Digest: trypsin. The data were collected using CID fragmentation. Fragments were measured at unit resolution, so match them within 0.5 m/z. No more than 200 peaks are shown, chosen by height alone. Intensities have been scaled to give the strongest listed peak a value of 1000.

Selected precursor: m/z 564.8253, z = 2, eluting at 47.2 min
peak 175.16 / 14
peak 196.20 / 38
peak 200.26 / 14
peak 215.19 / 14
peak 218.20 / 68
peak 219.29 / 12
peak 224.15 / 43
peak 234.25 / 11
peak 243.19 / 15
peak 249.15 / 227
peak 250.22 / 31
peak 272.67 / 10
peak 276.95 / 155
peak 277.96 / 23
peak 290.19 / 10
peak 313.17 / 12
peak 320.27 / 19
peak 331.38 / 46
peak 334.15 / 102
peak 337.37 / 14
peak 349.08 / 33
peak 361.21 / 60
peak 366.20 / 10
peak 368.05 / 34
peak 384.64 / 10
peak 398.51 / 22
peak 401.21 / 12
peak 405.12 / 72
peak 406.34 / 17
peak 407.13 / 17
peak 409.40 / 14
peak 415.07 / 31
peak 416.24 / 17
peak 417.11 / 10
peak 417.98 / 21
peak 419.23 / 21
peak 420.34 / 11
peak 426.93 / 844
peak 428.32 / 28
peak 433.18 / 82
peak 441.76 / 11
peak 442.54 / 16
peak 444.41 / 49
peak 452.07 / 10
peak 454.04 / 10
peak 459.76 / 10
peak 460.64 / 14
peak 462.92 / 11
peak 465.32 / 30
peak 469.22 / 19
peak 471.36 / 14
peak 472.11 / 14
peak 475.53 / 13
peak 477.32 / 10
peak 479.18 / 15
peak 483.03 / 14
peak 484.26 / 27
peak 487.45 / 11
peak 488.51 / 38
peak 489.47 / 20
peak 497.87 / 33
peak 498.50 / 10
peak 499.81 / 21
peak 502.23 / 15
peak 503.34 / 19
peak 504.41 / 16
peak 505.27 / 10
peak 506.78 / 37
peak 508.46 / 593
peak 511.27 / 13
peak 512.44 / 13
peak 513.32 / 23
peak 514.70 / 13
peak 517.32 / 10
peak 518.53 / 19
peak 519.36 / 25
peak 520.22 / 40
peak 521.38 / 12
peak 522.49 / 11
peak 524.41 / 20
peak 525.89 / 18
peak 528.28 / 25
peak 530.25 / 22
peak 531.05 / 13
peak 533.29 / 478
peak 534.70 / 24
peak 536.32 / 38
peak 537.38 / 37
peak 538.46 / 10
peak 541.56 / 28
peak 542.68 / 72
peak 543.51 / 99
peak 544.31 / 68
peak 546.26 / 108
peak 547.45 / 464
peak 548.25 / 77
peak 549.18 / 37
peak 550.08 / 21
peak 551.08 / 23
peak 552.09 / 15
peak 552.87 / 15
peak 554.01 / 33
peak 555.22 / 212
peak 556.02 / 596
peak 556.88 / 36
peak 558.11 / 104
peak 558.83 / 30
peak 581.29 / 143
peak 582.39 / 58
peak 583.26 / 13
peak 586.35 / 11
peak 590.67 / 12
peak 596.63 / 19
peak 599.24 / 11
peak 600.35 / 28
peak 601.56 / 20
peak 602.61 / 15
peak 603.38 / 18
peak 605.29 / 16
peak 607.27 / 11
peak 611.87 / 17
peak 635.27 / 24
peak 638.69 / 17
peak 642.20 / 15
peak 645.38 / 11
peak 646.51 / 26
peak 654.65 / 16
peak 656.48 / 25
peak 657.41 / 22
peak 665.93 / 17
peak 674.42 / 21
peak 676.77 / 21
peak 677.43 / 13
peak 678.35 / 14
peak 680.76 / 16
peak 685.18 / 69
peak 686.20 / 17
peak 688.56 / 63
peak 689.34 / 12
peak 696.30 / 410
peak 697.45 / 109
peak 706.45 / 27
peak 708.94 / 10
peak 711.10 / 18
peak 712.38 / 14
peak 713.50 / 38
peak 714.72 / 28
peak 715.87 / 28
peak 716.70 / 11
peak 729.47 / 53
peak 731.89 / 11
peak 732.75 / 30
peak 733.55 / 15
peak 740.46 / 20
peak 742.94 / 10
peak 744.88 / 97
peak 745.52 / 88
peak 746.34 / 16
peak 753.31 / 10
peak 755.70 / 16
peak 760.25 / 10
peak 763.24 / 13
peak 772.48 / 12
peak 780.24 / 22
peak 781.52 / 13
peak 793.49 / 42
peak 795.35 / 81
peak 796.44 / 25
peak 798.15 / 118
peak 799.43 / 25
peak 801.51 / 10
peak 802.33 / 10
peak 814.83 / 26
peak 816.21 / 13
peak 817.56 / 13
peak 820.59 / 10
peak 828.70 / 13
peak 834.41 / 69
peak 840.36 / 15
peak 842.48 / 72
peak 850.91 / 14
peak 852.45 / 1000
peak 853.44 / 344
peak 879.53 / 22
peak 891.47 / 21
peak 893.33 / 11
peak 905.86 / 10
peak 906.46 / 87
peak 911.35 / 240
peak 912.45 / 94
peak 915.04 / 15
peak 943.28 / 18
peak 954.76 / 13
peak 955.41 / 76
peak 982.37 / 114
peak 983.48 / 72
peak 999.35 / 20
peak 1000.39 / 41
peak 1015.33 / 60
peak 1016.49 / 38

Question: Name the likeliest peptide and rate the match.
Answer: {"LYGVDHLIAK": "99%"}

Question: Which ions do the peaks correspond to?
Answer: [(218.20, "y2"), (581.29, "y5"), (696.30, "y6"), (795.35, "y7"), (852.45, "y8"), (426.93, "y8++"), (508.46, "y9++"), (276.95, "b2"), (334.15, "b3"), (433.18, "b4"), (685.18, "b6"), (798.15, "b7"), (911.35, "b8"), (982.37, "b9"), (834.41, "y8-H2O"), (415.07, "b4-H2O"), (530.25, "b5-H2O"), (780.24, "b7-H2O"), (249.15, "a2"), (405.12, "a4"), (556.02, "p-H2O++"), (582.39, "y5 M+1"), (686.20, "b6 M+1"), (697.45, "y6 M+1"), (796.44, "y7 M+1"), (853.44, "y8 M+1"), (912.45, "b8 M+1"), (983.48, "b9 M+1")]

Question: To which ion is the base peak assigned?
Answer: Assignment for m/z 852.45: y8, i.e. the last 8 residues (GVDHLIAK), charge 1+.

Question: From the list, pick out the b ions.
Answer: b2, b3, b4, b6, b7, b8 and b9.